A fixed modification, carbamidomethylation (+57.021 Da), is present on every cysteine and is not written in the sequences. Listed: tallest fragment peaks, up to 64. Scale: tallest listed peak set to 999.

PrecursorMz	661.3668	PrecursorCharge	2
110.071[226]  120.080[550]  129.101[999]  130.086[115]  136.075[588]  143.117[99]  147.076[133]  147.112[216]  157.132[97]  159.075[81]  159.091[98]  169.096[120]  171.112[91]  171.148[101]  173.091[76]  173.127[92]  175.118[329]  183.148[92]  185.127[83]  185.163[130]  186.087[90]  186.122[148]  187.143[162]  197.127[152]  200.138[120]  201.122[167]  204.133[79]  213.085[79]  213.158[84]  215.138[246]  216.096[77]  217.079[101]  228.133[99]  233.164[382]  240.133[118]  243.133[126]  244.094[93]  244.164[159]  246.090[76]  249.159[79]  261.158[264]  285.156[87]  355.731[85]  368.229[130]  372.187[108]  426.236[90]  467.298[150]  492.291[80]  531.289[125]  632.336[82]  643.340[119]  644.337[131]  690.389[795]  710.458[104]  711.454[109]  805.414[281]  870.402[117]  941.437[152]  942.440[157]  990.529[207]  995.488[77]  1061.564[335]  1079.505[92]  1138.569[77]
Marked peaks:
  175.118 y1
  690.389 y6
  805.414 y7
  990.529 y9
  1061.564 y10
  531.289 y10 2+
  261.158 b2
  632.336 b6
  233.164 a2
  372.187 int. AGKD
  120.080 imm F
  136.075 imm Y
Hits:
* FLAGKDPVYVGR (low, 40%)
* FIAGKDPVYVGR (low, 40%)
These differ only by I and L, which have the same mass.

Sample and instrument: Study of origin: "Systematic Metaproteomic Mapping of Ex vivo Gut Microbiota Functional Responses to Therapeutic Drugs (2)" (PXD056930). The sample: organism: human gut metagenome; material: feces (ex vivo cultured gut microbiota). Enzyme: trypsin. Mass spectrometer: Orbitrap Exploris 480. Fragmentation method: HCD.